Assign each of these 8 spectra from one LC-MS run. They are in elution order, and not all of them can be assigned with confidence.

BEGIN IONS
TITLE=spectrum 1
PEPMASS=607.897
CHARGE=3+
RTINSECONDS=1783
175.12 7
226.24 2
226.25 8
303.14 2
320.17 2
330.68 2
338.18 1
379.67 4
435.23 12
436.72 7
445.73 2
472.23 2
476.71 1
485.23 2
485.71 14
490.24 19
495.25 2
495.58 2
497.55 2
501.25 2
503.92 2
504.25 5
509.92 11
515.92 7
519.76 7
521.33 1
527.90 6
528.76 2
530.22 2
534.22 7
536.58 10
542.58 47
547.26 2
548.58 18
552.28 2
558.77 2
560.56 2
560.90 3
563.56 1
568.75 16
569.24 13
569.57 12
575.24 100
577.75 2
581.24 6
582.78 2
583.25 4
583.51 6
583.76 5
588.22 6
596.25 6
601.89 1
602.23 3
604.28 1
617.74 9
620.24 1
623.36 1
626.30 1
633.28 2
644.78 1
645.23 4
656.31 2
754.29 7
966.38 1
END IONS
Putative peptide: YRTS[+79.9663]PS[+79.9663]PDRS[+79.9663]PYR, probability 0.95
Formula: C68H107N22O31P3 | Share of listed intensity explained: 50% | Bond coverage: 8 of 12
What each peak is:
175.12	y1+
303.14	b2-NH3+
320.17	b2+
330.68	y5-H3PO4++
338.18	y2+
379.67	y5++
435.23	y3+
436.72	y7-H3PO4++
476.71	y7-H2O++
485.71	y7++
490.24	b4-H3PO4+
504.25	y4-H3PO4+
568.75	y9-H3PO4++
575.24	p-H3PO4+++
588.22	b4+
601.89	p-H2O+++
602.23	y4+
617.74	y9++
645.23	b10-H3PO4++
754.29	b6-H3PO4+
966.38	b8-H3PO4+

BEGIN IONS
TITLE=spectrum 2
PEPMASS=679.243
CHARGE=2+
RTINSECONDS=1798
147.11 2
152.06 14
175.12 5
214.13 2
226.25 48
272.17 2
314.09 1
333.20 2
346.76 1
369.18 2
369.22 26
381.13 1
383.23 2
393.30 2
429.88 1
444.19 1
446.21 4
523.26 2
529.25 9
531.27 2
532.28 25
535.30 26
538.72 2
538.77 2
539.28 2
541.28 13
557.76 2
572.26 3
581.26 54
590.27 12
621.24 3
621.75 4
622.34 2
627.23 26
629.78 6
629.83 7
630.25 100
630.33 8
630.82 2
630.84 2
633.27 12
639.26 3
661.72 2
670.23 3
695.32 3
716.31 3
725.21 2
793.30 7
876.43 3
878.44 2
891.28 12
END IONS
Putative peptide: GRS[+79.9663]YT[+79.9663]PS[+79.9663]PPR, probability 0.99
Formula: C48H79N16O24P3 | Share of listed intensity explained: 47% | Bond coverage: 6 of 9
What each peak is:
175.12	y1+
214.13	b2+
272.17	y2+
369.22	y3+
381.13	b3+
446.21	b4-H3PO4+
535.30	y5-H3PO4+
627.23	b5-H3PO4+
630.25	p-H3PO4++
633.27	y5+
670.23	p-H2O++
716.31	y6-H3PO4+
725.21	b5+
891.28	b7-H3PO4+

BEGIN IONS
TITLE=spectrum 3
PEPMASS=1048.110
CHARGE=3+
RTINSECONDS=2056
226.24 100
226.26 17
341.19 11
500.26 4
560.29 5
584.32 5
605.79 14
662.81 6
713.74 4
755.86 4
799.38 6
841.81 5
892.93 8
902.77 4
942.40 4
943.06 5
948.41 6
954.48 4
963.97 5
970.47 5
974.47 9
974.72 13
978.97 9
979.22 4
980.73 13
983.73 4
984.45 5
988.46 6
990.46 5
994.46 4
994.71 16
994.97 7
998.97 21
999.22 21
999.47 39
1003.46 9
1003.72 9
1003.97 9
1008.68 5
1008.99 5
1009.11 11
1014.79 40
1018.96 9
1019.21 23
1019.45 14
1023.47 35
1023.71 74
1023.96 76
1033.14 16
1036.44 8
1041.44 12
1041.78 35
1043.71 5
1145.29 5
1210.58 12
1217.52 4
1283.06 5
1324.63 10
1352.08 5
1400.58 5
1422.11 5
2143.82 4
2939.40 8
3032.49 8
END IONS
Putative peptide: TVNYDS[+79.9663]HDETDSVSSVNPDNGKDKDHGK at M+2, probability 0.35; else TVNYDSHDETDS[+79.9663]VSSVNPDNGKDKDHGK at M+2, probability 0.25; else T[+79.9663]VNYDSHDETDSVSSVNPDNGKDKDHGK at M+2, probability 0.10; else TVNYDSHDET[+79.9663]DSVSSVNPDNGKDKDHGK at M+2, probability 0.10
What each peak is, taking the likeliest candidate:
341.19	y3+
584.32	y5+
605.79	y11++
662.81	y12++
713.74	b12-H2O++
755.86	y14++
799.38	y15++
980.73	y26+++
1014.79	p-H3PO4+++
1041.44	p-H2O+++
1041.78	p-NH3+++
1210.58	y11+
1283.06	y24-H3PO4++
1324.63	y12+
1400.58	b25++

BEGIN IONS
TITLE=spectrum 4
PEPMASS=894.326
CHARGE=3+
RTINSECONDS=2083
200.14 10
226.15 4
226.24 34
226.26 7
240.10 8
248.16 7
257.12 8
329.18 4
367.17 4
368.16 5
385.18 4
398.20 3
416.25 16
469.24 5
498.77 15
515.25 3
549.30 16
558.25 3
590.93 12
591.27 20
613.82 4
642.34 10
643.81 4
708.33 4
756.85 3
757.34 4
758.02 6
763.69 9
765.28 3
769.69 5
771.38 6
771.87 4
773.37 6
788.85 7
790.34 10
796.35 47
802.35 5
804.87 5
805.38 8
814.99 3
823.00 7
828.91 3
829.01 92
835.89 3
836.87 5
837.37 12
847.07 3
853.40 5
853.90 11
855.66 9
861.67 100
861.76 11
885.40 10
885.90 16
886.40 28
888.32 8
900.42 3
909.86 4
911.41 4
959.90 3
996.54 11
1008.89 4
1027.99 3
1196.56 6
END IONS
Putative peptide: AKES[+79.9663]AS[+79.9663]ES[+79.9663]ES[+79.9663]EETPKEPEPATK, probability 0.90
Formula: C97H161N25O55P4 | Share of listed intensity explained: 32% | Bond coverage: 10 of 21
What each peak is:
200.14	b2+
248.16	y2+
329.18	b3+
398.20	b4-H3PO4+
416.25	y4+
469.24	b5-H3PO4+
498.77	y9++
549.30	y10++
613.82	y11++
642.34	y6+
765.28	b7-H3PO4+
771.38	y7+
861.67	p-H3PO4+++
888.32	p-H2O+++
909.86	y15++
996.54	y9+
1008.89	y17-H3PO4++

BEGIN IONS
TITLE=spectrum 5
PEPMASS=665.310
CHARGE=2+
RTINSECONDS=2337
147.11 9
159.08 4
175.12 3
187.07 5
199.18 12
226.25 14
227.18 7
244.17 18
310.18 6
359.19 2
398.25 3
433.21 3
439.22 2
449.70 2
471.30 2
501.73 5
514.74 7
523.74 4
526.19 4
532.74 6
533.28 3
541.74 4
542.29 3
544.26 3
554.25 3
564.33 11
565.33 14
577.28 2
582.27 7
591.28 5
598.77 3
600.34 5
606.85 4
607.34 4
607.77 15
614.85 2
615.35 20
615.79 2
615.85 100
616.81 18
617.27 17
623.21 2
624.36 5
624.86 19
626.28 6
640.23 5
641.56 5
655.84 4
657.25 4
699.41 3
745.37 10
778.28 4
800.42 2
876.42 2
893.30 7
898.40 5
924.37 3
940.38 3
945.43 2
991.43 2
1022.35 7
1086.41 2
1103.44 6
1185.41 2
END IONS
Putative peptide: IIYGGSVNGGNC[+47.9847]K, probability 0.35
What each peak is:
147.11	y1+
199.18	a2+
227.18	b2+
526.19	y5+
623.21	y6-NH3+
640.23	y6+
940.38	y10+
1086.41	y11-NH3+
1103.44	y11+

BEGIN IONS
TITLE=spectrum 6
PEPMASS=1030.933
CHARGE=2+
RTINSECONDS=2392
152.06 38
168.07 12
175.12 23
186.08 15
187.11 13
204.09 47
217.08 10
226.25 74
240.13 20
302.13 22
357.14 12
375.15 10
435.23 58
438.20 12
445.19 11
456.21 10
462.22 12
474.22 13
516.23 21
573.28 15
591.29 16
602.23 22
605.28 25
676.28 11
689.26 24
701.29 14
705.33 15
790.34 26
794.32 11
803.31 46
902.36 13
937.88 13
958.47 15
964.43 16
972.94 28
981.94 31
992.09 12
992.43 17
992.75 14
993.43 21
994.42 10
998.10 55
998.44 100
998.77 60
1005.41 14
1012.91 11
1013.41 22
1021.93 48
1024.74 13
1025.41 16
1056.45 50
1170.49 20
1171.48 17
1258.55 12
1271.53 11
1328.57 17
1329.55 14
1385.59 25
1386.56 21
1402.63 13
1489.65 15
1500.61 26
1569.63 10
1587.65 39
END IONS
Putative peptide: VSASESN[+0.9840]GGTNGPVNSS[+79.9663]PYR, probability 0.80; else VSASESNGGTN[+0.9840]GPVNSS[+79.9663]PYR, probability 0.10
What each peak is, taking the likeliest candidate:
175.12	y1+
187.11	b2+
217.08	int. SE
240.13	b3-H2O+
375.15	int. SASE
435.23	y3+
456.21	b5-H2O+
474.22	b5+
591.29	y5-H3PO4+
602.23	y4+
676.28	b7+
689.26	y5+
705.33	y6-H3PO4+
794.32	y15++
803.31	y6+
902.36	y17++
937.88	y18++
958.47	y9-H3PO4+
981.94	p-H3PO4++
1005.41	b11+
1021.93	p-H2O++
1056.45	y9+
1170.49	y10+
1258.55	b14+
1271.53	y11+
1328.57	y12+
1385.59	y13+
1402.63	y14-H3PO4+
1489.65	y15-H3PO4+
1500.61	y14+
1569.63	y15-H2O+
1587.65	y15+

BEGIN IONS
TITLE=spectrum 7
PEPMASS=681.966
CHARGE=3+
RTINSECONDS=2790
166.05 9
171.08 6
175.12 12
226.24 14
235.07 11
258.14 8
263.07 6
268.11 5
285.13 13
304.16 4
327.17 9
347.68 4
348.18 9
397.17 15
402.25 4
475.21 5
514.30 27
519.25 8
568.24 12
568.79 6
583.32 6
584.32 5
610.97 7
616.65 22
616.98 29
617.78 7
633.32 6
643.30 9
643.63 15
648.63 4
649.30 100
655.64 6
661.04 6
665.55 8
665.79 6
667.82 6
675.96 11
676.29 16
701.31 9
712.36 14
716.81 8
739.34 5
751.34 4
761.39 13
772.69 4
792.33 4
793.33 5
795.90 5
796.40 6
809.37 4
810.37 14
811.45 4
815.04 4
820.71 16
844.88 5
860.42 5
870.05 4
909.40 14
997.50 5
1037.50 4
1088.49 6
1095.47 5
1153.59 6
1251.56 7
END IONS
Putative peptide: KES[+79.9663]PRN[+0.9840]GVGEVES[+79.9663]PIER, probability 0.90
Formula: C78H132N24O36P2 | Share of listed intensity explained: 56% | Bond coverage: 9 of 16
What each peak is:
175.12	y1+
258.14	b2+
304.16	y2+
327.17	b3-H3PO4+
348.18	b6-H3PO4++
397.17	b6++
475.21	b8++
514.30	y4+
519.25	b10-H3PO4++
568.24	b10++
568.79	b11-H3PO4++
583.32	y5-H3PO4+
617.78	b11++
649.30	p-H3PO4+++
675.96	p-H2O+++
676.29	p-NH3+++
712.36	y6-H3PO4+
716.81	b13-H3PO4++
761.39	y14-H3PO4++
792.33	y6-H2O+
793.33	b6+
810.37	y14++
844.88	y15-H3PO4++
909.40	y7+
997.50	y9-H3PO4+
1037.50	b10-H3PO4+
1095.47	y9+
1153.59	y11-H3PO4+
1251.56	y11+

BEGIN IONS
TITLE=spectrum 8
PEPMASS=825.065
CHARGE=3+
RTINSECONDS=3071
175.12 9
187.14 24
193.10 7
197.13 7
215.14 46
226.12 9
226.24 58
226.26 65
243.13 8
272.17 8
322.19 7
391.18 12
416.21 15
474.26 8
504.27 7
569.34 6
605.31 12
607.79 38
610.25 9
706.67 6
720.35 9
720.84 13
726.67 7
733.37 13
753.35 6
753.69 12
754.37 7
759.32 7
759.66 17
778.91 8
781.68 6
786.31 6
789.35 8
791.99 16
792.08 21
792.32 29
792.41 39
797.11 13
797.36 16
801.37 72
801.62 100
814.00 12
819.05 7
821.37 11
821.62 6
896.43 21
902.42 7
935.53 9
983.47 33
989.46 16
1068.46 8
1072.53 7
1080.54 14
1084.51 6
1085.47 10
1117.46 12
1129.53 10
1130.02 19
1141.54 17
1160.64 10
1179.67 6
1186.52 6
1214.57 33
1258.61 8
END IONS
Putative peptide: LTPTRPSLS[+79.9663]PQPQSSNQNHFR at M+1, probability 0.70; else LTPTRPS[+79.9663]LSPQPQSSNQNHFR at M+1, probability 0.20
What each peak is, taking the likeliest candidate:
175.12	y1+
187.14	a2+
197.13	b2-H2O+
215.14	b2+
322.19	y2+
569.34	b5+
607.79	y10++
720.35	y12++
720.84	y12++ M+1
792.08	p-H3PO4+++
819.05	p-NH3+++
902.42	y7+
935.53	b9-H3PO4+
989.46	y8+
1080.54	y19-H3PO4++
1129.53	y19++
1130.02	y19++ M+1
1160.64	b11-H3PO4+
1214.57	y10+
1258.61	b11+

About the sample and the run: Species sampled: Arabidopsis thaliana. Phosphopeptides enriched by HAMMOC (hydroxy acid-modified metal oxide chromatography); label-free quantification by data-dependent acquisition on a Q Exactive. Experimental condition: strain: Col-0; genotype: wild type; material: root; treatment: abscisic acid (ABA); dose: 50 µM; time: 0 min; extract: phosphopeptide enrichment (HAMMOC). Digestion: trypsin. Instrument: Q Exactive; fragmentation: HCD.